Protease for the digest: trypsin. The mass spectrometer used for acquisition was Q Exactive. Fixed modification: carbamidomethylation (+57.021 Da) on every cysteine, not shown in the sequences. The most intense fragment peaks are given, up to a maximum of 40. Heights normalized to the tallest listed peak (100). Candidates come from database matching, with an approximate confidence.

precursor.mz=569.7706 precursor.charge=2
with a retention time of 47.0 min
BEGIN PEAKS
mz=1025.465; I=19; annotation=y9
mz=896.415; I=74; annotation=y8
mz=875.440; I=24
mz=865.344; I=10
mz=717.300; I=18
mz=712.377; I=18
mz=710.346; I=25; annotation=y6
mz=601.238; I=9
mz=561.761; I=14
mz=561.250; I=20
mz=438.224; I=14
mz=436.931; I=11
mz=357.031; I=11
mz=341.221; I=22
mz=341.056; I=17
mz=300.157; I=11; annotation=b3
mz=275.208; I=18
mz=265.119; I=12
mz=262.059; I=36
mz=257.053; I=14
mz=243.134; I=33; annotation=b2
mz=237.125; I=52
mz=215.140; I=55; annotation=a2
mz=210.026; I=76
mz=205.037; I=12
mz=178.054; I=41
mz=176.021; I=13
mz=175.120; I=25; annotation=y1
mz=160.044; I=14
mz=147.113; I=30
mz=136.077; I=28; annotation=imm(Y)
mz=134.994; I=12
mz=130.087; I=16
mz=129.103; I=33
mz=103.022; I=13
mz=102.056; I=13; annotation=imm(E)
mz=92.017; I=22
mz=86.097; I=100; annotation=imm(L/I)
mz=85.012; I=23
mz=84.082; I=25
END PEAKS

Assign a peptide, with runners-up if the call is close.
LEGEGSVYER, probability 99%

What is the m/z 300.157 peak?
m/z 300.157 is identified as b3, representing the first 3 residues (LEG), charge 1+.

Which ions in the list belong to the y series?
y1, y6, y8 and y9.

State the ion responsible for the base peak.
m/z 86.097 is assigned as imm(L/I), that is, the immonium ion of leucine or isoleucine.